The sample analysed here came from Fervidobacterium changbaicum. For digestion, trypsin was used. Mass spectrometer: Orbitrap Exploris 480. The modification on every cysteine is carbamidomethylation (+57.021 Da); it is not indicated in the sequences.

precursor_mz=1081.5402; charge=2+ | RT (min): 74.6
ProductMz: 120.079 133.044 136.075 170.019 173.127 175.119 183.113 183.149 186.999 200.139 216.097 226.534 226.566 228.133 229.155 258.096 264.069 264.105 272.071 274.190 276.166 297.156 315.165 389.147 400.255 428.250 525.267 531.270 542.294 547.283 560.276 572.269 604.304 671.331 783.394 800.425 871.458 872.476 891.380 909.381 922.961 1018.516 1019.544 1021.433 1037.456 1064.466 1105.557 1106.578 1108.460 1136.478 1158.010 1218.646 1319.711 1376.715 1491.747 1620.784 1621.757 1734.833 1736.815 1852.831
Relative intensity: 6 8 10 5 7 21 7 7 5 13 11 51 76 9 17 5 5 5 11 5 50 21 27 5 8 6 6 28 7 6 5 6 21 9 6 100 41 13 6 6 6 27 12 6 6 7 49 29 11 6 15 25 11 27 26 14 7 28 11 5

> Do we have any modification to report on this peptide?
None to report.

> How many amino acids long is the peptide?
21 residues long.

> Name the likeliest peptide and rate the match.
- VTNINEDGTLSFAPVGGVDTR (prob. 99%)

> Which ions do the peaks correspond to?
175.119 y(1), 276.166 y(2), 547.283 y(5), 604.304 y(6), 800.425 y(8), 871.458 y(9), 1018.516 y(10), 1105.557 y(11), 1218.646 y(12), 1376.715 y(14), 1491.747 y(15), 1620.784 y(16), 1734.833 y(17), 315.165 b(3), 428.250 b(4), 542.294 b(5), 671.331 b(6), 783.394 y(8)-NH3, 183.113 b(2)-H2O, 297.156 b(3)-H2O, 525.267 b(5)-NH3, 173.127 a(2), 400.255 a(4), 200.139 internal NI-CO, 216.097 internal TN, 228.133 internal NI, 120.079 imm. F

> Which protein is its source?
M42 family peptidase (CBS1_04250, A0ABX5QRI4), residues 70 to 90.

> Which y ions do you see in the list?
y1, y2, y5, y6, y8, y9, y10, y11, y12, y14, y15, y16 and y17.

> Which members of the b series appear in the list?
b3, b4, b5 and b6.

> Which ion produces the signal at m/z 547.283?
That peak, m/z 547.283, is y(5): the last 5 residues (GVDTR), charge 1+.